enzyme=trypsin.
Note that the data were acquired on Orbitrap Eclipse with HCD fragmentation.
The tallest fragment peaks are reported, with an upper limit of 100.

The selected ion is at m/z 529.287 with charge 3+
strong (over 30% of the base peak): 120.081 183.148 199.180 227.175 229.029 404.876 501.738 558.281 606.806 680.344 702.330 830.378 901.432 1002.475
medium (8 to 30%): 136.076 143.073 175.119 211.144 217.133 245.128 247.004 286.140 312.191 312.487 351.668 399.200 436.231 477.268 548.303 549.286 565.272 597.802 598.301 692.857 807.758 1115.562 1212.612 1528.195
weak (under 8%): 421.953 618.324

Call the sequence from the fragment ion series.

The neutral mass calculated from the precursor m/z 529.287 and charge 3+ is 1584.839 Da.

y series | from C-terminus | start H2O + H+ (19.018):
y1 175.119: +156.101 = R
y3 436.231: +261.112 = maybe F + N; order not shown
y4 565.272: +129.041 = E
y5 702.330: +137.058 = H
y6 830.378: +128.048 = Q
y7 901.432: +71.054 = A
y8 1002.475: +101.043 = T
y9 1115.562: +113.087 = L/I
y10 1212.612: +97.050 = P
MH+ exceeds the last y ion by 373.23, corresponding to residues left unassigned

From these steps alone: [gap 373.23]PLTAQHE[gap 261.112]R. Each L may be isoleucine.

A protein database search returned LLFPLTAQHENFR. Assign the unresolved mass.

373.23: LLF, 373.237 by calculation
261.112: NF, 261.111 by calculation
Calculated mass 1584.841 Da; observed 1584.839 Da.

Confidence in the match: firm, 99%
Identified fragments: 120.081 imm(F); 175.119 y1; 183.148 int PL-CO; 199.180 a2; 211.144 int PL; 217.133 int FP-CO; 227.175 b2; 245.128 int FP; 312.191 int PLT; 351.668 y5^2; 404.876 y10^3; 436.231 y3; 501.738 y8^2; 549.286 y9-H2O^2; 558.281 y9^2; 565.272 y4; 597.802 y10-H2O^2; 598.301 y10-NH3^2; 606.806 y10^2; 680.344 y11^2; 702.330 y5; 830.378 y6; 901.432 y7; 1002.475 y8; 1115.562 y9; 1212.612 y10